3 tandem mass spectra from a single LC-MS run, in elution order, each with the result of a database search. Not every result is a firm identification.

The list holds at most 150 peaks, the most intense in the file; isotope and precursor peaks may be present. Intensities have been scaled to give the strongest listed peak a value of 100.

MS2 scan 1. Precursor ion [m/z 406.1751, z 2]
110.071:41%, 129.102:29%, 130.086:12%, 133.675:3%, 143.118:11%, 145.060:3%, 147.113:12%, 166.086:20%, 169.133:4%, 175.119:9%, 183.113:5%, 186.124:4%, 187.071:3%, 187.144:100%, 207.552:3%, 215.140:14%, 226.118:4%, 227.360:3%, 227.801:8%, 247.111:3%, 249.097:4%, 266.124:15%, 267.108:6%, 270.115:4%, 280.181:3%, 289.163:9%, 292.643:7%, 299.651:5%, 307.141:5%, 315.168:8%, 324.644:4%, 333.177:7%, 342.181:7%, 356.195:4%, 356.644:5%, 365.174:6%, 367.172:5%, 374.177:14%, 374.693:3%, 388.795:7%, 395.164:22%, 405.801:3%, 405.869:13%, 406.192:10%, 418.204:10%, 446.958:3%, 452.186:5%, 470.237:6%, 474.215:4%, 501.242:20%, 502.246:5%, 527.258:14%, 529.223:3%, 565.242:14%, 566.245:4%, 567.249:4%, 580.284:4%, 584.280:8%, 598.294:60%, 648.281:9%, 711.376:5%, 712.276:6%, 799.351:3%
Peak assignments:
mz,ion
175.119,y(1)
183.113,b(2)-64
247.111,b(2)
289.163,y(3)
324.644,y(6)-64^2
356.644,y(6)^2
374.177,prec-64^2
418.204,y(4)
501.242,y(5)-64
502.246,y(5)-64 13C
565.242,y(5)
566.245,y(5) 13C
648.281,y(6)-64
712.276,y(6)
Possible peptides:
  VM(+15.99)M(+15.99)EGGR, 90%
Error: -0.9 ppm; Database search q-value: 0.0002; Residues whose order the peaks leave open: none

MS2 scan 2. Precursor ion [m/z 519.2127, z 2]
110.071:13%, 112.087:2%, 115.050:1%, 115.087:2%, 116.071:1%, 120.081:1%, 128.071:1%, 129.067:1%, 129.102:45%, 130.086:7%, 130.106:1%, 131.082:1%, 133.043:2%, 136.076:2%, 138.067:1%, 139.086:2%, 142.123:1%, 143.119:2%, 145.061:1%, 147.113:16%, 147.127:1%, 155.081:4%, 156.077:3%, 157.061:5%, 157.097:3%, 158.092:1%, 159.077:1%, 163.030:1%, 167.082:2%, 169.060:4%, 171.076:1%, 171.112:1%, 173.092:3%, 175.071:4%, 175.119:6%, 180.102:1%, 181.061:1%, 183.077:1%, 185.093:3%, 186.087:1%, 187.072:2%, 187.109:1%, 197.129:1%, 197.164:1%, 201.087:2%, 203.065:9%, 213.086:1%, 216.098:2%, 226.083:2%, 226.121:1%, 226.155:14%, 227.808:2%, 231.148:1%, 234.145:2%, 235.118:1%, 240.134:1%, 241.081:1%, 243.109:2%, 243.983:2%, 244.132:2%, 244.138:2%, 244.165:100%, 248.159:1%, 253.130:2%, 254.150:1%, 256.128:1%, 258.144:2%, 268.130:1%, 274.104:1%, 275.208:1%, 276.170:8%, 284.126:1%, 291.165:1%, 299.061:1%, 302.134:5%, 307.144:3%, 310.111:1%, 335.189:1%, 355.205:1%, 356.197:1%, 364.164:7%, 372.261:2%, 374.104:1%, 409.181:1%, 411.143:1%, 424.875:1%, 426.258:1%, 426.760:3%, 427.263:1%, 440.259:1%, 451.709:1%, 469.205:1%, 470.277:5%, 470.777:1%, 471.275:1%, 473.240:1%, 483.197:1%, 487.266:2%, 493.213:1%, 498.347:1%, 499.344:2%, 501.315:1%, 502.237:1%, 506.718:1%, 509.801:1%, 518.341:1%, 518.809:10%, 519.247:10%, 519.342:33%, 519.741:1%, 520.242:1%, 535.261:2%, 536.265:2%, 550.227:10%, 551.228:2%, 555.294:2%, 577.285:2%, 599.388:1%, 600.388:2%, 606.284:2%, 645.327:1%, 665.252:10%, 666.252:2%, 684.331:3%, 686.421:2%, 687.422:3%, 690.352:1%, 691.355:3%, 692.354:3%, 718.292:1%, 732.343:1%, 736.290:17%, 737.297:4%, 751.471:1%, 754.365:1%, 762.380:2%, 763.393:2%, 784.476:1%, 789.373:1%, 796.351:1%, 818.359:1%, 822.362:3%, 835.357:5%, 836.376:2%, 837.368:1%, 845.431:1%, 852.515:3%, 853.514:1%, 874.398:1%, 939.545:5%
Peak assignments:
mz,ion
129.102,y(1)-18
130.086,y(1)-17
130.106,y(1)-18 13C
133.043,imm C(cam)
147.113,y(1)
175.071,a(2)
203.065,b(2)
284.126,b(3)-18
302.134,b(3)
307.144,y(2)
364.164,y(3)
409.181,y(8)-18^2
493.213,y(4)
550.227,y(5)
551.228,y(5) 13C
665.252,y(6)
666.252,y(6) 13C
736.290,y(7)
737.297,y(7) 13C
835.357,y(8)
Possible peptides:
  SDVADGEGC(+57.02)K, 99%
Error: -2.2 ppm; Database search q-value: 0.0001; Residues whose order the peaks leave open: S1-D2

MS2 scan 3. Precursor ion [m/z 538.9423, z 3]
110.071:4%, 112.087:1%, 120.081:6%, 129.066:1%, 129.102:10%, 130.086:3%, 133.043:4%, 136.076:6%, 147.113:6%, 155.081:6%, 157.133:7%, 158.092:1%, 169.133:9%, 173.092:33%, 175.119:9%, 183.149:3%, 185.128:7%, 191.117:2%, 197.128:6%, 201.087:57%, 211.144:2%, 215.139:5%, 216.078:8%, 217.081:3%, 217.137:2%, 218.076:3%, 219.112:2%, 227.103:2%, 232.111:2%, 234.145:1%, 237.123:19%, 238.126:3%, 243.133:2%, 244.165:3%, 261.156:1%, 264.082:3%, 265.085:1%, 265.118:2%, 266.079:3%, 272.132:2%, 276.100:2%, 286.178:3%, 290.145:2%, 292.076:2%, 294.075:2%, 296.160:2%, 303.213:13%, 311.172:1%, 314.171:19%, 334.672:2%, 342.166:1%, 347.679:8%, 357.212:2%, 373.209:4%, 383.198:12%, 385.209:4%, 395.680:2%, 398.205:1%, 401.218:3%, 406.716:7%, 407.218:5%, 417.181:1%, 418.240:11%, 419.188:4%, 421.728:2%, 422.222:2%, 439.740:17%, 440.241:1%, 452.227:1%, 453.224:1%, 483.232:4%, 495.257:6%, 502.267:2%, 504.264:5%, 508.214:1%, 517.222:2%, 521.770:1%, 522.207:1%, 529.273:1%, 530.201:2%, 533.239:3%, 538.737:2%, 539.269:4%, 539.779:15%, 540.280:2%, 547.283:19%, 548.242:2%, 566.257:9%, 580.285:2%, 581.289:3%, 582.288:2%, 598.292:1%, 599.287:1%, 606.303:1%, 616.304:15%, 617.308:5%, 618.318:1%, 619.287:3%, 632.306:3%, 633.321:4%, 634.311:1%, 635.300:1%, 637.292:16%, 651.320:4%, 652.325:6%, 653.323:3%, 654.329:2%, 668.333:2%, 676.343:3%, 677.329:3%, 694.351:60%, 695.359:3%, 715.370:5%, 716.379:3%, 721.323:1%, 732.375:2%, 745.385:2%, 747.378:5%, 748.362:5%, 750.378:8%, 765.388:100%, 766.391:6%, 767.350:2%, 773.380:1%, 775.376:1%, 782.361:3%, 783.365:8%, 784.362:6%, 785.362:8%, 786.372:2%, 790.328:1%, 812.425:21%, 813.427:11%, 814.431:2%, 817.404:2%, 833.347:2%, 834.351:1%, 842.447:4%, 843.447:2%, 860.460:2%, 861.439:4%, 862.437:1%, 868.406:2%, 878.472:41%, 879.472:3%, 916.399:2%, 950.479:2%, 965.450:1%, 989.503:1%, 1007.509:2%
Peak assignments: no assignments
Possible peptides: no peptide assigned
Seems to contain ions of: AEIAFEDRK, 2+, precursor 539.78. Ions: y(1) 147.113, b(2) 201.087, y(2) 303.213, b(3) 314.171, b(4) 385.209, y(3) 418.240, y(4) 547.283, y(5) 694.351, y(6) 765.388, y(7) 878.472, y(8) 1007.509

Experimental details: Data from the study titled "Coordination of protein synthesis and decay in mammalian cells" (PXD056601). The material is from Mus musculus. FASP digestion (TCEP reduction, iodoacetamide alkylation, trypsin/LysC), C18 StageTip desalting; nanoLC on 50 cm C18 column, 150 min gradient, Orbitrap Exploris 480, data-dependent HCD acquisition, label-free quantification. Digest: trypsin. Instrument: Orbitrap Exploris 480, HCD.